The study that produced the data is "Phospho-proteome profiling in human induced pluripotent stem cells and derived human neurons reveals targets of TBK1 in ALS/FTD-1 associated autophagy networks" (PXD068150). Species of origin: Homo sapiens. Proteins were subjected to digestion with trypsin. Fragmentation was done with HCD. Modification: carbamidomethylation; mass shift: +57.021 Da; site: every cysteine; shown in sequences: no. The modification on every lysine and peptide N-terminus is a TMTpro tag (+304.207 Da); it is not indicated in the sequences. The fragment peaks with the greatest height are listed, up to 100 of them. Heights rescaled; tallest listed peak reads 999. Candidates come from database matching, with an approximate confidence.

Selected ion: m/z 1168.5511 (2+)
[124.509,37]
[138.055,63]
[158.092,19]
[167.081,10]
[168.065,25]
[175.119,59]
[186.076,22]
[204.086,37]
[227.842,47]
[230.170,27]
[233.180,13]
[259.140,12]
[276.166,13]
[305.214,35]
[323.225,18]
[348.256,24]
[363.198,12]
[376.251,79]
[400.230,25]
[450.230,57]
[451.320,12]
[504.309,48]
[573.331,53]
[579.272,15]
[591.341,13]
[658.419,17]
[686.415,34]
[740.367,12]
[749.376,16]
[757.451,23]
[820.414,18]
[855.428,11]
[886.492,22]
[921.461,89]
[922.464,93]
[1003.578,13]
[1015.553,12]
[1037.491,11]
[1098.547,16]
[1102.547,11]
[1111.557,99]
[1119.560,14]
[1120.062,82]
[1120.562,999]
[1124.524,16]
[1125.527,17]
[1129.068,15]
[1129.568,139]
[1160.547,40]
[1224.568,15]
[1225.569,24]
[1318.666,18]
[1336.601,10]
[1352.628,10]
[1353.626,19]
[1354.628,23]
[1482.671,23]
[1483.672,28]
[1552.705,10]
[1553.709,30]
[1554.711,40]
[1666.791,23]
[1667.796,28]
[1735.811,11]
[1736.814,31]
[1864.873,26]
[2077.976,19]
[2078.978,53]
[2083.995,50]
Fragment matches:
y(9) 13C 922.464
y(9) 921.461
b(1) 376.251
y(1) 175.119
y(4) 450.230
b(3)-98 573.331
b(2) 504.309
intact tag 305.214
b(4)-98 686.415
a(1) 348.256
b(5)-98 757.451
b(6)-98 886.492
y(1)-17 158.092
y(8) 820.414
y(7) 749.376
y(5) 579.272
y(12) 1224.568
p-98(2+) 1119.560
y(2) 276.166
y(2)-17 259.140
y(3) 363.198
b(5) 855.428
y(13) 1352.628
y(15) 1552.705
Possible sequences:
* AQS[Phospho]LAEQTSDTAGLESSTR (almost certain)
Calculated mass: 2335.0865 Da | Precursor mass error: +0.5 ppm | Matched intensity: 25% | Bonds covered: 14 of 18 | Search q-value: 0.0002 | Species: Homo sapiens | Precursor neutral mass: 2335.088 Da | Residues the ladder does not order: S3-L4, T8-D10, G13-L14